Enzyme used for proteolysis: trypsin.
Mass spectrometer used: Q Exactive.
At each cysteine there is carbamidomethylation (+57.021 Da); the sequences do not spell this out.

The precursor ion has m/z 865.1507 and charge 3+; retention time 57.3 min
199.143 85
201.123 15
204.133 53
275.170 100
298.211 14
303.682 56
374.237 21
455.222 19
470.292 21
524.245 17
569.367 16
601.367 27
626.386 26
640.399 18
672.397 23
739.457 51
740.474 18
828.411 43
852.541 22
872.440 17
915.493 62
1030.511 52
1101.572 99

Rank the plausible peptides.
VVVTGLGLISPVGNSVADGWANLVAGK (near certain)

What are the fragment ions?
b2 199.143
internal VT 201.123
y2 204.133
y3 275.170
b3 298.211
y4 374.237
internal PVGNS 455.222
y5-NH3 470.292
b6 569.367
y6 601.367
b7 626.386
y7 672.397
b8 739.457
b9 852.541
y9 915.493
y10 1030.511
y11 1101.572